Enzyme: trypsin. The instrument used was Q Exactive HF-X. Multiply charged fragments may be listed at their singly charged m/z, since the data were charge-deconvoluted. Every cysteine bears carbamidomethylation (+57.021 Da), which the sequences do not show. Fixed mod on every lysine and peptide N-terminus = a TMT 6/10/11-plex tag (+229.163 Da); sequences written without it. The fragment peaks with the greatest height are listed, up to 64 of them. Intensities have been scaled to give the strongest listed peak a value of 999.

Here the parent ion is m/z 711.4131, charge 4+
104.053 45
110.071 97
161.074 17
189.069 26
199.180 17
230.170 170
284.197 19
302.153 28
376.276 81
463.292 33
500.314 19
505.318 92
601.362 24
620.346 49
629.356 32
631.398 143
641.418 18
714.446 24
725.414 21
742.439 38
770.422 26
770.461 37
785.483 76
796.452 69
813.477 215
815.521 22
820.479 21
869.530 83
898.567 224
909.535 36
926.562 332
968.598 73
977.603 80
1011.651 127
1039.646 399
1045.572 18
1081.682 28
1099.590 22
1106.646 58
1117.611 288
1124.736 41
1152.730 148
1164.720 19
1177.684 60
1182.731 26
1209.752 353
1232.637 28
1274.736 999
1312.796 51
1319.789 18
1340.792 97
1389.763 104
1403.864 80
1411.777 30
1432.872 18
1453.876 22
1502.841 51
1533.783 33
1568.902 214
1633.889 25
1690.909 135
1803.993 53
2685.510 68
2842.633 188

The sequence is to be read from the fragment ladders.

Precursor neutral mass is 2841.623 Da (m/z 711.4131, charge state 4+).

y series (read from the C-terminus; start 19.018, water plus a proton):
y1 376.276: +357.258 = K(+229.16)
y2 505.318: +129.042 = E
y3 620.346: +115.028 = D
y4 977.603: +357.257 = K(+229.16)
y5 1106.646: +129.043 = E
y6 1177.684: +71.038 = A
y7 1274.736: +97.052 = P
y8 1389.763: +115.027 = D
y9 1502.841: +113.078 = L/I
y10 1633.889: +131.048 = M
y11 1690.909: +57.020 = G
y12 1803.993: +113.084 = L/I
The whole peptide (MH+) lies 1038.64 above the last y ion, matching an open gap

Reading from the N-terminal end, the b series starts at a proton (1.007):
b2 500.314: +499.307 = possibly N + R, after taking off the terminal +229.16
b3 629.356: +129.042 = E
b4 742.439: +113.083 = L/I
b5 813.477: +71.038 = A
b6 926.562: +113.085 = L/I
b7 1039.646: +113.084 = L/I
b8 1152.730: +113.084 = L/I
b9 1209.752: +57.022 = G
b10 1340.792: +131.040 = M
b11 1453.876: +113.084 = L/I
b12 1568.902: +115.026 = D

These singly charged ions give only part of the sequence: [gap 499.307]ELALLLGMLDPAEKDEK. Leu and Ile weigh the same, so both are written L.

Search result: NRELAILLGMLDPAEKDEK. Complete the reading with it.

499.307: [+229.1629]-NR, 499.307 by calculation
Total: 2841.624 Da calculated, 2841.623 Da from the precursor.

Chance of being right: 0.99
Peak labels: y7 (1274.736), b7 (1039.646), b9 (1209.752), b6 (926.562), a6 (898.567), b5 (813.477), b12 (1568.902), p (2842.633), cleaved tag (230.170), b8 (1152.730), y11 (1690.909), a7 (1011.651), y8 (1389.763), b10 (1340.792), y2 (505.318), y1 (376.276), y4 (977.603), a5 (785.483), b5-NH3 (796.452), y6 (1177.684), y5 (1106.646), y12 (1803.993), y9 (1502.841), a10 (1312.796), y3 (620.346), imm M (104.053), a8 (1124.736), b4 (742.439), b6-NH3 (909.535), b3 (629.356), int LGM (302.153), int PAEKD (770.422), int GM (189.069), y10 (1633.889), a4 (714.446), a3 (601.362), b11 (1453.876), b4-NH3 (725.414), int LLG (284.197), b2 (500.314), int GM-CO (161.074)